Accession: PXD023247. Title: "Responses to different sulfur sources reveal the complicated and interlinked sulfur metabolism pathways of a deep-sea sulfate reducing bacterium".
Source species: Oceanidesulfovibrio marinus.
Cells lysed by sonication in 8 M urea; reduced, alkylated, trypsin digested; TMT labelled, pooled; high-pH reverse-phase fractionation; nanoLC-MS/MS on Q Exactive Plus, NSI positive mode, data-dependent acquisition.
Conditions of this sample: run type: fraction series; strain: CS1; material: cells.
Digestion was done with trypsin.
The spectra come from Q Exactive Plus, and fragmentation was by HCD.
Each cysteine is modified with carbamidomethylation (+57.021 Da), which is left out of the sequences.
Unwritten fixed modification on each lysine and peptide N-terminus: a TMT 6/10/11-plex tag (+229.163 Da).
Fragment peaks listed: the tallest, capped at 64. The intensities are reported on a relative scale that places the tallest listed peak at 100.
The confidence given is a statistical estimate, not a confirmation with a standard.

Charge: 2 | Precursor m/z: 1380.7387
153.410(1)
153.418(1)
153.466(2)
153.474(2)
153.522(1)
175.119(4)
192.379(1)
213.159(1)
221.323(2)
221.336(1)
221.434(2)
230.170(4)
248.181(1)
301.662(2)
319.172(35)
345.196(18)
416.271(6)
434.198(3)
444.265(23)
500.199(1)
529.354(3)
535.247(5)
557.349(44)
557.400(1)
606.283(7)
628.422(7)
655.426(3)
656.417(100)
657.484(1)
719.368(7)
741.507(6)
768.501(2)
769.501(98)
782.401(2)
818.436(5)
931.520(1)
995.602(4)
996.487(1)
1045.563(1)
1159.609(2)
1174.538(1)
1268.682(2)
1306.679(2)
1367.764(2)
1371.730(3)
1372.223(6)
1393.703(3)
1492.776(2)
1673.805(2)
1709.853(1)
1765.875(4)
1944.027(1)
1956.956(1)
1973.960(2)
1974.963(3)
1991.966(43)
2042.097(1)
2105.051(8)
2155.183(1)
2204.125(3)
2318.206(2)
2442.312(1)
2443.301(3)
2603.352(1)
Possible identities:
* DVLVIPEGSEVSFNNIVLATDGSR (prob. 0.99)
Modifications: only the fixed ones
Monoisotopic mass: 2759.4544 Da
Intensity explained: 93%
Bond coverage: 19 of 23
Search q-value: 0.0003
Source protein: Universal stress protein (DQK91_15410, A0A6P1ZFV4)
Residues: 137-160
Taxon: Oceanidesulfovibrio marinus
Order not shown by the fragments: P6-E7, G8-E10, G22-S23
Fragment ions: 175.12 (y1+) | 213.16 (internal-VL) | 230.17 (cleaved tag) | 319.17 (y3+) | 345.20 (b1+) | 416.27 (a2+) | 434.20 (y4+) | 444.27 (b2+) | 500.20 (internal-PEGSE) | 529.35 (a3+) | 535.25 (y5+) | 557.35 (b3+) | 606.28 (y6+) | 628.42 (a4+) | 656.42 (b4+) | 719.37 (y7+) | 741.51 (a5+) | 769.50 (b5+) | 818.44 (y8+) | 931.52 (y9+) | 995.60 (b7+) | 996.49 (y19++) | 1045.56 (y10+) | 1159.61 (y11+) | 1268.68 (b10+) | 1306.68 (y12+) | 1367.76 (b11+) | 1371.73 (p-H2O++) | 1372.22 (p-NH3++) | 1393.70 (y13+) | 1492.78 (y14+) | 1765.88 (y17+) | 1973.96 (y19-H2O+) | 1974.96 (y19-H2O+ 13C) | 1991.97 (y19+) | 2042.10 (b17+) | 2105.05 (y20+) | 2155.18 (b18+) | 2204.13 (y21+) | 2442.31 (b21+) | 2443.30 (b21+ 13C)